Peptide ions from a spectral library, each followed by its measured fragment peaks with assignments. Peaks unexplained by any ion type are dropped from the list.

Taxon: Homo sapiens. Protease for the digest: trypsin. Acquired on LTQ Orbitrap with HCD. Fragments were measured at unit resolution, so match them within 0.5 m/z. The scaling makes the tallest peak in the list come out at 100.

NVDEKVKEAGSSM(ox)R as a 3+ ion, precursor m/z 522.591
1) mass=676.77 int=100 annotation=y12(2+)
2) mass=553.23 int=70 annotation=y5
3) mass=753.28 int=65 annotation=y7
4) mass=619.31 int=59 annotation=y11(2+)
5) mass=881.44 int=42 annotation=y8
6) mass=980.50 int=40 annotation=y9
7) mass=472.23 int=39 annotation=b8(2+)
8) mass=272.14 int=34 annotation=b7(3+)
9) mass=754.24 int=33 annotation=y7 iso1
10) mass=624.21 int=31 annotation=y6
11) mass=214.09 int=27 annotation=b2
12) mass=441.17 int=25 annotation=y8(2+) or b4-NH3
13) mass=496.20 int=25 annotation=y4
14) mass=554.19 int=25 annotation=y5 iso1
15) mass=301.06 int=24 annotation=a3
Probability: 99%